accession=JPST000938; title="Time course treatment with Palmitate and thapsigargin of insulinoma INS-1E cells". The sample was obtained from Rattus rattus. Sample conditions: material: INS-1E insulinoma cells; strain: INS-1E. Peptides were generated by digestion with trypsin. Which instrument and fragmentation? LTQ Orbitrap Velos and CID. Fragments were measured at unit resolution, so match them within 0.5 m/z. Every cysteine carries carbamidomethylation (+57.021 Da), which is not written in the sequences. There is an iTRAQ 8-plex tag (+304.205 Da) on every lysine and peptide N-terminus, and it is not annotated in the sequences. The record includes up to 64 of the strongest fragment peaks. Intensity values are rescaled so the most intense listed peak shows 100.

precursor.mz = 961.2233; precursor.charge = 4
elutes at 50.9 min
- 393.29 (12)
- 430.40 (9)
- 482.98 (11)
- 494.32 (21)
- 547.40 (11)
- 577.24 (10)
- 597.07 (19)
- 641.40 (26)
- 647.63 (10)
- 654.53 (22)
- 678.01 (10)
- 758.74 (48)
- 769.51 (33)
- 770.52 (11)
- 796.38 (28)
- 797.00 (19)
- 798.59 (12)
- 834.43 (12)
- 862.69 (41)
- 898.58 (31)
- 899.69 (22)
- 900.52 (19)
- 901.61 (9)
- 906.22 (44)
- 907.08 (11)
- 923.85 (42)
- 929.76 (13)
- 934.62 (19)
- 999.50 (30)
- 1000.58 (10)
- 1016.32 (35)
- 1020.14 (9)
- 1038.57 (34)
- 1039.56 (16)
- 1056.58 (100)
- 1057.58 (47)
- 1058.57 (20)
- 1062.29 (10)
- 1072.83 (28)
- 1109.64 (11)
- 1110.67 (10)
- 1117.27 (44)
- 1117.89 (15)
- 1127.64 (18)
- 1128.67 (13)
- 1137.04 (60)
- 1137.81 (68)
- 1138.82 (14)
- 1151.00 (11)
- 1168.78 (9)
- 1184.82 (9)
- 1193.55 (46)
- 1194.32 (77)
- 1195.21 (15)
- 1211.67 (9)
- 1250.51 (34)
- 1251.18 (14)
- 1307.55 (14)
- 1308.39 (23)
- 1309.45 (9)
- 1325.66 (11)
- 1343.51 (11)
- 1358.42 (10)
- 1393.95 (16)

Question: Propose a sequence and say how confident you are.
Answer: KQVEVDCQQCM(ox)LEILDTAGTEQFTAM(ox)R
Posterior probability: 0.99

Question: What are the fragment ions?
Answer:
y3 393.29
b3²⁺ 482.98
y4 494.32
b4²⁺ 547.40
b5²⁺ 597.07
y5 641.40
b6²⁺ 654.53
y6 769.51
y6+i 770.52
b8²⁺ 798.59
b9²⁺ 862.69
y7 898.58
y7+i 899.69
y8 999.50
y8+i 1000.58
b11²⁺ 1016.32
y9-H2O 1038.57
y9 1056.58
y9+i 1057.58
b12²⁺ 1072.83
y10 1127.64
y10+i 1128.67
b13²⁺ 1137.04
b14-H2O²⁺ 1184.82
b14²⁺ 1193.55
y11-NH3 1211.67
b15²⁺ 1250.51
y22²⁺ or y12-H2O 1325.66
b17²⁺ 1358.42
b18²⁺ 1393.95